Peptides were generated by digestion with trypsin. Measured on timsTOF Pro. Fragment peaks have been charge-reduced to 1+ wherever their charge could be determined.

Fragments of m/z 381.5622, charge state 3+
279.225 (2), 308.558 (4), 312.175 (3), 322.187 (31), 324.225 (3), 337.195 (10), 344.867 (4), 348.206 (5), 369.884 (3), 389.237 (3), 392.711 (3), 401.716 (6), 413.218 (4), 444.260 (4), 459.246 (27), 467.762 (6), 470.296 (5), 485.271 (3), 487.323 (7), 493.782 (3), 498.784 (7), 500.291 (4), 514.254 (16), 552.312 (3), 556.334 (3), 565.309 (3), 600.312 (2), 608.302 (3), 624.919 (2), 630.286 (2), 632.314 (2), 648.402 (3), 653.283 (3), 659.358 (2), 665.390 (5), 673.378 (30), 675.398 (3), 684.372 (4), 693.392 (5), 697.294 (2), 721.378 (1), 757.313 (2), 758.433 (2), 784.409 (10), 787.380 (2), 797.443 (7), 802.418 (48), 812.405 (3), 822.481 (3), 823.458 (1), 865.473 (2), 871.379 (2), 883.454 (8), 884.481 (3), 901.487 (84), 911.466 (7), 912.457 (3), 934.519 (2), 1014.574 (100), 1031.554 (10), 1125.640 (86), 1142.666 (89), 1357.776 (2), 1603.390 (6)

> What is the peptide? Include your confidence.
1. KIVEK[hydroxyisobutyryl]HFR | highly likely

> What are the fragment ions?
322.19 -> y2 | 324.23 -> b3-NH3 | 337.20 -> y4^2 | 392.71 -> y5-H2O^2 | 401.72 -> y5^2 | 459.25 -> y3 | 470.30 -> b4 | 498.78 -> y7-H2O^2 | 556.33 -> int IVEK[hydroxyisobutyryl] | 673.38 -> y4 | 784.41 -> y5-H2O | 802.42 -> y5 | 901.49 -> y6 | 1014.57 -> y7 | 1142.67 -> precursor